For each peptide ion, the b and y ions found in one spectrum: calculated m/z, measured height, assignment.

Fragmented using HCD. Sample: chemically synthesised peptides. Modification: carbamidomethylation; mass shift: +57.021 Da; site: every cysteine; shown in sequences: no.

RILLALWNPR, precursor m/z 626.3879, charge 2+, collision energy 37
175.119 100 y1
272.172 39 y2
567.398 16 b5
572.294 17 y4
680.482 28 b6
685.378 16 y5
756.415 42 y6
866.561 16 b7
869.499 31 y7
980.604 56 b8
982.583 61 y8
1095.667 40 y9

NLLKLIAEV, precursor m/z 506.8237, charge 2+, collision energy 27
118.086 55 y1
228.134 51 b2
247.129 12 y2
318.166 13 y3
341.218 22 b3
348.244 1 b6^2
383.763 4 b7^2
431.250 5 y4
448.284 7 b8^2
449.802 2 y8^2
469.313 2 b4
544.334 4 y5
582.397 15 b5
672.429 29 y6
695.481 32 b6
766.519 42 b7
785.513 100 y7
895.561 51 b8
898.597 2 y8

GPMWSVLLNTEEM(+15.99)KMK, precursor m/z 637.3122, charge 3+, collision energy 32
147.113 44 y1
155.081 90 b2
456.712 37 y7^2
626.817 34 y10^2
658.302 26 b6
676.352 35 y11^2
719.868 68 y12^2
811.369 34 y6
812.907 75 y13^2
878.428 41 y14^2
912.417 100 y7
1026.459 82 y8
1139.543 71 y9
1252.628 29 y10

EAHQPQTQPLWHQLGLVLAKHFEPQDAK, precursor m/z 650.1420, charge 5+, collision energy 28
147.113 11 y1
201.087 2 b2
218.150 27 y2
231.121 2 y4^2
333.177 3 y3
338.146 5 b3
346.162 6 b6^2
396.685 8 b7^2
460.715 3 b8^2
466.204 24 b4
486.233 20 y8^2
550.280 5 y9^2
558.288 23 y5
585.799 8 y10^2
622.320 2 b16^3
642.341 11 y11^2
644.355 11 y17^3
687.331 5 y6
691.316 12 b6
691.875 5 y12^2
706.381 17 y18^3
744.076 6 y19^3
776.427 100 y20^3
776.928 15 y14^2
792.363 8 b7
833.470 17 y15^2
834.399 13 y7
852.796 4 y22^3
876.434 3 b15^2
897.499 11 y16^2
920.422 4 b8
932.976 2 b16^2
966.029 12 y17^2
971.458 13 y8
982.510 2 b17^2
1059.068 4 y18^2
1099.553 2 y9
1164.137 3 y20^2
1283.674 2 y11

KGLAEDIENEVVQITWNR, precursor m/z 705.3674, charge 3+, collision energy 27
175.119 6 y1
186.124 1 b2
288.648 4 y4^2
289.162 11 y2
299.208 1 b3
345.190 2 y5^2
364.203 1 b7^2
370.245 3 b4
409.219 7 y6^2
428.724 3 b8^2
458.754 12 y7^2
475.241 39 y3
485.746 12 b9^2
499.287 6 b5
508.288 2 y8^2
550.267 76 b10^2
576.289 100 y4
599.801 27 b11^2
614.314 8 b6
649.335 12 b12^2
689.373 75 y5
713.365 7 b13^2
727.398 17 b7
769.907 6 b14^2
817.432 96 y6
820.430 6 b15^2
856.441 26 b8
916.500 75 y7
970.484 21 b9
970.492 21 b17^2
1015.568 12 y8
1099.527 66 b10
1144.611 2 y9
1198.595 36 b11
1297.663 12 b12
1425.722 2 b13

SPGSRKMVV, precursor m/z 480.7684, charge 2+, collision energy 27
118.086 4 y1
185.092 18 b2
217.155 13 y2
242.114 2 b3
372.695 17 b7^2
388.726 16 y7^2
422.229 100 b8^2
437.252 73 y8^2
613.342 9 b6
632.391 3 y5
719.423 6 y6
744.382 22 b7
776.445 36 y7
843.451 8 b8
873.497 5 y8

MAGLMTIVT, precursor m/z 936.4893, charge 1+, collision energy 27
203.085 7 b2
219.134 16 y2
260.106 32 b3
373.190 100 b4
433.266 5 y4
504.231 49 b5
564.306 8 y5
605.279 95 b6
718.363 68 b7
817.431 35 b8